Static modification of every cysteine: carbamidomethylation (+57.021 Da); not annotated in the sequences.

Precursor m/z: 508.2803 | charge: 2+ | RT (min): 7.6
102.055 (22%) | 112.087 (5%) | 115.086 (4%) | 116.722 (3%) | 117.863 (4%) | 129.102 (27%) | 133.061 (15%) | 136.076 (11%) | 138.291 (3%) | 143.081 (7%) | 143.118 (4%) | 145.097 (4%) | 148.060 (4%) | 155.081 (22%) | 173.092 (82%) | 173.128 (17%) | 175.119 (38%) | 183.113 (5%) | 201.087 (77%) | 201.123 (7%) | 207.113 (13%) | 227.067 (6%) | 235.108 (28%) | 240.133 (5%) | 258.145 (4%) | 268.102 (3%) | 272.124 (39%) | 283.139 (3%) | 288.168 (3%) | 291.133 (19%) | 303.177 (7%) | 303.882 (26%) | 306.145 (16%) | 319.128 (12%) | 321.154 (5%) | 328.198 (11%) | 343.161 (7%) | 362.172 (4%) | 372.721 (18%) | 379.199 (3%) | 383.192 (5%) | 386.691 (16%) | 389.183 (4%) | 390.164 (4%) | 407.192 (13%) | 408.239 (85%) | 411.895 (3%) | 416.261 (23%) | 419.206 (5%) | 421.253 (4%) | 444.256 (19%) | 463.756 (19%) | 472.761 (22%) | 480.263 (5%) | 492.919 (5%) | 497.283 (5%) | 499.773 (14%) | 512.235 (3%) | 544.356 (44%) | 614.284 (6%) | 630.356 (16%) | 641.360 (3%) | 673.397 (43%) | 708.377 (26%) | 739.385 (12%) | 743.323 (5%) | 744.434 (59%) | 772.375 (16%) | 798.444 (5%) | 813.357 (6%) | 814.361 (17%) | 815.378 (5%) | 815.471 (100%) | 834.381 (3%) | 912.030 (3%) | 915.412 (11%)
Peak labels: {"102.06": "imm. E", "112.09": "imm. R-NH3", "115.09": "AA-CO internal", "143.08": "AA internal", "173.09": "a2", "175.12": "y1", "201.09": "b2", "240.13": "EK-H2O internal", "258.15": "EK internal", "272.12": "b3", "303.18": "y2", "328.20": "y5-H2O²⁺", "343.16": "b4", "372.72": "y6²⁺", "408.24": "y7²⁺", "416.26": "y3", "463.76": "y8-H2O²⁺", "472.76": "y8²⁺", "544.36": "y4", "673.40": "y5", "744.43": "y6", "798.44": "y7-NH3", "815.47": "y7"}
Sequences that fit:
* AEAAEKLQR: confident
Molecular formula: C42H74N14O15
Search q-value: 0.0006
Protein's organism: Homo sapiens
Observed mass: 1014.546 Da
Residues whose order the peaks leave open: none

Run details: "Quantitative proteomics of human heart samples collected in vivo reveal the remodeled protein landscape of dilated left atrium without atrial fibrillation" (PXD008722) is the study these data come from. Biological source: Homo sapiens. Experimental condition: material: right atrium biopsy; clinical group: mitral valve regurgitation; fraction: 7. Digestion enzyme: trypsin. For these measurements the instrument was Q Exactive and fragmentation was done by HCD.